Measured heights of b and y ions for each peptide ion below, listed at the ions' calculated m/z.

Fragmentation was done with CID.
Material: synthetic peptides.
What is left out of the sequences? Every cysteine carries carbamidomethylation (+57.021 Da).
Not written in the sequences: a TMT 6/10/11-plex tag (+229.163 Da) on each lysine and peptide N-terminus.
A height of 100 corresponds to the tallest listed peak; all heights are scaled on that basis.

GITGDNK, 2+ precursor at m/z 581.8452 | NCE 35
287.192 12 b1
376.276 14 y1
400.276 17 b2
438.753 1 y6 2+
490.319 100 y2
501.323 15 b3
558.345 11 b4
605.346 3 y3
662.367 13 y4
673.372 99 b5
763.415 32 y5
787.415 7 b6
876.499 5 y6

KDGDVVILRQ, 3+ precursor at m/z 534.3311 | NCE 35
294.218 8 b1 2+
303.178 5 y2
351.731 100 b2 2+
380.242 3 b3 2+
416.262 4 y3
437.755 93 b4 2+
450.269 1 y8 2+
487.290 18 b5 2+
507.783 2 y9 2+
529.346 4 y4
536.824 12 b6 2+
587.428 3 b1
593.366 45 b7 2+
628.414 9 y5
649.908 17 b8 2+
702.455 1 b2
727.482 48 y6
842.509 1 y7
899.531 33 y8
1014.558 3 y9
1072.640 1 b6

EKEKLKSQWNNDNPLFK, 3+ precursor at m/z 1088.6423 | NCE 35
359.213 2 b1
367.244 1 y4 2+
376.276 9 y1
523.344 9 y2
636.428 3 y3
658.431 5 b5 2+
716.471 3 b2
733.481 19 y4
837.060 15 b6 2+
845.513 6 b3
847.524 47 y5
944.606 19 b8 2+
962.551 10 y6
975.036 9 y12 2+
1031.578 16 y13 2+
1037.645 16 b9 2+
1076.594 1 y7
1094.667 3 b10 2+
1151.688 3 b11 2+
1190.637 4 y8
1202.771 7 b4
1209.202 100 b12 2+
1210.207 23 y14 2+
1266.223 17 b13 2+
1274.728 2 y15 2+
1314.749 7 b14 2+
1315.855 3 b5
1371.292 11 b15 2+
1376.716 7 y9
1444.826 11 b16 2+
1453.357 2 y16 2+
1504.775 2 y10
1591.807 2 y11
1760.145 1 b7

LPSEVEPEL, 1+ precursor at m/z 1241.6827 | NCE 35
527.339 3 b3
656.382 24 b4
755.450 25 b5
884.493 100 b6
899.436 19 y8
981.545 3 b7
1110.588 19 b8

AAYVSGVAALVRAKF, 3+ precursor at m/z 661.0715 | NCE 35
301.207 18 b1
372.244 20 b2
375.745 1 y4 2+
425.279 7 y5 2+
481.821 4 y6 2+
517.340 5 y7 2+
523.344 16 y2
535.308 34 b3
552.858 8 y8 2+
594.381 42 y3
602.392 5 y9 2+
630.903 9 y10 2+
634.376 26 b4
674.419 36 y11 2+
694.417 21 b12 2+
721.408 12 b5
723.953 44 y12 2+
729.935 5 b13 2+
750.482 7 y4
778.430 45 b6
805.485 66 y13 2+
841.004 100 y14 2+
849.551 11 y5
877.498 30 b7
908.564 2 b14 2+
948.535 14 b8
962.635 7 y6
1019.572 17 b9
1033.672 8 y7
1104.709 15 y8
1132.656 5 b10
1203.777 2 y9
1231.725 3 b11
1260.799 4 y10
1347.831 9 y11
1446.899 2 y12

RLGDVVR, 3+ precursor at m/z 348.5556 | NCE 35
175.119 18 y1
187.132 3 y3 2+
193.639 7 b1 2+
273.156 1 y5 2+
274.187 16 y2
278.692 2 b3 2+
329.698 5 y6 2+
336.206 100 b4 2+
373.256 38 y3
385.740 23 b5 2+
386.271 9 b1
435.274 39 b6 2+
488.283 8 y4
545.304 5 y5
658.388 2 y6
770.472 2 b5

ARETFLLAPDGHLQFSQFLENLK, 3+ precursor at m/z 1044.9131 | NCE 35
301.207 3 b1
376.276 43 y1
417.737 3 b5 2+
474.279 13 b6 2+
489.360 13 y2
530.821 17 b7 2+
560.832 7 y7 2+
566.340 27 b8 2+
586.351 13 b3
603.403 33 y3
604.348 10 y8 2+
614.866 7 b9 2+
672.380 57 b10 2+
677.882 10 y9 2+
687.399 17 b4
700.890 17 b11 2+
732.445 37 y4
741.911 7 y10 2+
769.420 73 b12 2+
798.453 23 y11 2+
825.962 30 b13 2+
834.467 20 b5
845.529 50 y5
866.983 13 y12 2+
889.991 90 b14 2+
947.551 23 b6
953.007 13 y14 2+
963.525 53 b15 2+
992.598 70 y6
1001.533 100 y15 2+
1007.041 27 b16 2+
1060.635 37 b7
1071.071 40 b17 2+
1093.594 13 y17 2+
1120.656 23 y7
1131.672 90 b8
1144.605 57 b18 2+
1150.136 40 y18 2+
1201.147 23 b19 2+
1207.688 60 y8
1223.670 10 y19 2+
1228.725 10 b9
1265.668 47 b20 2+
1274.194 7 y20 2+
1322.690 30 b21 2+
1338.715 7 y21 2+
1343.752 57 b10
1354.757 43 y9
1379.232 20 b22 2+
1400.774 17 b11
1416.766 3 y22 2+
1482.815 37 y10
1537.832 7 b12
1595.899 13 y11
1650.917 7 b13
1789.980 23 y13

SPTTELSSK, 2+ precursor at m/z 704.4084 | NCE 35
317.202 46 b1
376.276 15 y1
463.308 21 y2
515.303 8 b3
546.311 6 y8 2+
550.340 44 y3
616.350 7 b4
663.424 42 y4
745.393 36 b5
792.466 19 y5
858.477 18 b6
893.514 17 y6
945.509 11 b7
994.562 7 y7
1032.541 5 b8
1091.615 100 y8

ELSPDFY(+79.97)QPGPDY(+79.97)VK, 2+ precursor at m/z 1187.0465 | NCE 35
359.213 9 b1
376.276 47 y1
472.297 19 b2
475.344 16 y2
542.768 4 y7 2+
559.329 41 b3
656.382 7 b4
718.374 27 y3
728.312 3 y9 2+
771.409 55 b5
801.846 5 y10 2+
833.401 3 y4
859.359 2 y11 2+
907.886 3 y12 2+
918.477 17 b6
930.453 24 y5
951.402 14 y13 2+
987.475 25 y6
1084.528 100 y7
1161.507 31 b7
1212.586 3 y8
1289.565 63 b8
1386.618 6 b9
1443.640 11 b10
1455.616 8 y9
1540.692 5 b11
1602.684 30 y10
1655.719 15 b12
1717.711 15 y11
1814.764 14 y12
1898.749 5 b13
1901.796 7 y13
1997.817 31 b14

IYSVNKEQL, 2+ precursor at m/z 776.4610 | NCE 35
343.254 30 b1
506.318 19 b2
582.363 15 b6 2+
593.350 17 b3
605.337 1 y8 2+
646.884 50 b7 2+
692.418 12 b4
710.914 100 b8 2+
746.461 13 y4
806.461 8 b5
860.504 27 y5
959.572 12 y6
1046.604 29 y7
1163.719 2 b6
1209.668 55 y8
1292.761 2 b7

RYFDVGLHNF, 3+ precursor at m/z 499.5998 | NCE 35
166.086 3 y1
280.129 15 y2
406.219 100 b4 2+
417.188 15 y3
455.753 3 b5 2+
484.264 61 b6 2+
540.806 79 b7 2+
587.294 6 y5
609.335 70 b8 2+
666.357 15 b9 2+
686.362 9 y6
1080.604 6 b7